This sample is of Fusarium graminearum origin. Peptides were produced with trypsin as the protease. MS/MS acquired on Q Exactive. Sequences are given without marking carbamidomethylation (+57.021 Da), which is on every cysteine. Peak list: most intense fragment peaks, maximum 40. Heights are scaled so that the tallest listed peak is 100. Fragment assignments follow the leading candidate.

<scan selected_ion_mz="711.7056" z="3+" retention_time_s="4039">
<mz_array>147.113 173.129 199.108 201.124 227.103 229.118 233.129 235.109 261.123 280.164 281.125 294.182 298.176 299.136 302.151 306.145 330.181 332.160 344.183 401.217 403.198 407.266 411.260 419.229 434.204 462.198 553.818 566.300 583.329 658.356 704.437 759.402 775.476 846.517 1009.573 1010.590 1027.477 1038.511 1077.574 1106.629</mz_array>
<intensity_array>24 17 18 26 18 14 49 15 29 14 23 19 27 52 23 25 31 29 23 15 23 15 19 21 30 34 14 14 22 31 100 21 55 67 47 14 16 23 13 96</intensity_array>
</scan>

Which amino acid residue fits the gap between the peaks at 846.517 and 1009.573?
Measured gap 163.056 versus residue mass 163.063: a match to tyrosine (Y).

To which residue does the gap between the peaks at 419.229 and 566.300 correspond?
The two peaks differ by 147.071; this matches phenylalanine (F), residue mass 147.068.

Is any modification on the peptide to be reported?
No.

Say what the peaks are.
147.113 [y1], 294.182 [y2], 407.266 [y3], 704.437 [y6], 775.476 [y7], 846.517 [y8], 1009.573 [y9], 1106.629 [y10], 553.818 [y10^2], 201.124 [b2], 419.229 [b4], 566.300 [b5], 330.181 [b3-H2O], 401.217 [b4-H2O], 173.129 [a2], 199.108 [internal-PT], 233.129 [internal-YP-CO], 235.109 [internal-SF], 261.123 [internal-YP], 281.125 [internal-PSN-H2O], 298.176 [internal-PTV], 299.136 [internal-PSN], 306.145 [internal-SFA], 332.160 [internal-FPS], 403.198 [internal-AFPS], 411.260 [internal-PTVL], 462.198 [internal-PSNY]

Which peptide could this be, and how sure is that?
LSFAFPSNYPYAAPTVLFK [secure]

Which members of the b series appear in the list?
b2, b4 and b5.